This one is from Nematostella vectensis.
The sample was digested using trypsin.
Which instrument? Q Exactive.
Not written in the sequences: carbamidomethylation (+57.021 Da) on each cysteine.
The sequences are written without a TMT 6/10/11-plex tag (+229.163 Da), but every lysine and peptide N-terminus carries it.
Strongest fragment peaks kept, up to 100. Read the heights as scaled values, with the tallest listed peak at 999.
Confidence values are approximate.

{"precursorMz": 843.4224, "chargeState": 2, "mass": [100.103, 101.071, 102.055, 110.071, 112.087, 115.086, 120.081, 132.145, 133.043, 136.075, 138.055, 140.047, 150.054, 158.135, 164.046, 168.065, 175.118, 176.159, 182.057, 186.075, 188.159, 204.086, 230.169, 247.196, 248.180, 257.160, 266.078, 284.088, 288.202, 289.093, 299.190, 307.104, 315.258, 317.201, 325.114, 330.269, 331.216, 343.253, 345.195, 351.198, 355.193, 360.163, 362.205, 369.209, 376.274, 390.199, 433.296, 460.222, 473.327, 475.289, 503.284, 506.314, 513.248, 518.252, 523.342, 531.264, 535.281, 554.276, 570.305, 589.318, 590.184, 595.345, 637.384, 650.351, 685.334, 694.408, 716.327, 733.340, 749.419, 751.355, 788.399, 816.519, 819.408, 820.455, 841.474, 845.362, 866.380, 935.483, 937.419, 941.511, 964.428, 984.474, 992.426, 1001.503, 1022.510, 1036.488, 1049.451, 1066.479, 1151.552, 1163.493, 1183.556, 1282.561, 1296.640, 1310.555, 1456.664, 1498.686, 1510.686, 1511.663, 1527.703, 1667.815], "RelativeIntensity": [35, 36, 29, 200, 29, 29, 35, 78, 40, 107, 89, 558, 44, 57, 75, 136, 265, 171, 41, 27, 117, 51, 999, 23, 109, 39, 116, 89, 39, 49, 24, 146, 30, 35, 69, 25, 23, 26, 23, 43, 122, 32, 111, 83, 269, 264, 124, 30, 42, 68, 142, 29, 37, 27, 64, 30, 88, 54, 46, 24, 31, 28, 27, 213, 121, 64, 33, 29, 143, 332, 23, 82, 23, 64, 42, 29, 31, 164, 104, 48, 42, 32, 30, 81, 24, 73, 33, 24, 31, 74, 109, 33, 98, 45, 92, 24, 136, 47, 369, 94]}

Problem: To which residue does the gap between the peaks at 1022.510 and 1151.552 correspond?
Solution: They sit 129.042 apart, and that matches glutamate (E) (residue mass 129.043).

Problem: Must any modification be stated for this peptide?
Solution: Negative.

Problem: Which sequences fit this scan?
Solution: CLFVADSESSSVR (confidence 99%)

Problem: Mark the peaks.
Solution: 102.055 = E immonium, 112.087 = R-NH3 immonium, 120.081 = F immonium, 133.043 = C(cam) immonium, 175.118 = y1, 230.169 = cleaved tag, 257.160 = y2-NH3, 362.205 = a1, 390.199 = b1, 475.289 = a2, 503.284 = b2, 518.252 = y5-NH3, 535.281 = y5, 650.351 = b3, 733.340 = y7-H2O, 749.419 = b4, 751.355 = y7, 820.455 = b5, 866.380 = y8, 935.483 = b6, 937.419 = y9, 1022.510 = b7, 1036.488 = y10, 1151.552 = b8, 1183.556 = y11, 1296.640 = y12

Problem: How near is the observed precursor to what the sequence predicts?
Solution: The m/z should be 843.4219 in theory, so the error is +0.5 ppm.